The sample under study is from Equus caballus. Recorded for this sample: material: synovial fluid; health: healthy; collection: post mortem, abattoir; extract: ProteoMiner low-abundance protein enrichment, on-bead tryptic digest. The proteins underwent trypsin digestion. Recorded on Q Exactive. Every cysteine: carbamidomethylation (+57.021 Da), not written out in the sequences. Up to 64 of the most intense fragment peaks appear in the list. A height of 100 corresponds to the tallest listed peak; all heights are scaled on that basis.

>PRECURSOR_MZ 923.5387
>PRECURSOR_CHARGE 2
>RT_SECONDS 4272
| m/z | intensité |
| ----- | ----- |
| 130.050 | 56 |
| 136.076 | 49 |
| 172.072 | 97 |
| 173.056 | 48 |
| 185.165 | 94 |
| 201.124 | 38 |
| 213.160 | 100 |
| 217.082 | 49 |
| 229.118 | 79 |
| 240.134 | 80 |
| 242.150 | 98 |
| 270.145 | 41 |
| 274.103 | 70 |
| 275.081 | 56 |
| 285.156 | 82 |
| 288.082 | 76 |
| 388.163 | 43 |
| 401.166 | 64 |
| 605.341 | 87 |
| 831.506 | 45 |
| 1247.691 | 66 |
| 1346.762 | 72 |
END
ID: VLSSIVSSLELLPYGLR [90%]
Elemental formula: C85H144N20O25; Calculated mass: 1845.0612 Da; From protein: IQ motif containing GTPase activating protein 2 (IQGAP2, F6V6L8); Species: Equus caballus; Residues the ladder does not order: V1-L2, S3-I5, S7-E10, P13-R17
Annotated peaks:
* 136.076 = imm(Y)
* 185.165 = a2
* 213.160 = b2
* 605.341 = y5
* 831.506 = y7
* 1247.691 = y11
* 1346.762 = y12